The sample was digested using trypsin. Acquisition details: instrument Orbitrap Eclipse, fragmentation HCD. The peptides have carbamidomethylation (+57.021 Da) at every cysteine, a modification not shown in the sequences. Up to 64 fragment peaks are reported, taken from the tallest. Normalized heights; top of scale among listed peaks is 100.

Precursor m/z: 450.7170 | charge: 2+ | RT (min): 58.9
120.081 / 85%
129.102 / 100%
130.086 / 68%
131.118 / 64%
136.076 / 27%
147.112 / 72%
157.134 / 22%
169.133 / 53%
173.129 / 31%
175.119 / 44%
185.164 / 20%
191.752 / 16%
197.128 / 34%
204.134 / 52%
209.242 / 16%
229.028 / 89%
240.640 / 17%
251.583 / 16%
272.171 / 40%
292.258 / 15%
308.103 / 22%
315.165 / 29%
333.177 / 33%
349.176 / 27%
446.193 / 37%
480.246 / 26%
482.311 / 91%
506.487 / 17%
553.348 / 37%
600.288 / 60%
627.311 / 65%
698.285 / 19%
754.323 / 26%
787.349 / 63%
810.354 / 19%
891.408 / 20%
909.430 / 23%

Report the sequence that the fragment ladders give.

The neutral mass is 899.419 Da for the 2+ precursor at m/z 450.7170.

y ions: C-terminus first, starting mass water plus a proton (19.018):
y1 147.112: +128.094 = K
y2 204.134: +57.022 = G
y3 333.177: +129.043 = E
y4 480.246: +147.069 = F
y5 627.311: +147.065 = F
y6 787.349: +160.038 = C(+57.02)
From the last y ion to the intact peptide (MH+): 113.08 = L/I

The peptide in the match is LCFFEGK, at 899.421 Da by calculation. Caveat: nothing in these steps tells L from I.

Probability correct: 0.99
Fragment annotation:
  120.081 Imm-F
  129.102 y1-H2O
  130.086 y1-NH3
  147.112 y1
  204.134 y2
  315.165 y3-H2O
  333.177 y3
  480.246 y4
  627.311 y5
  754.323 b6
  787.349 y6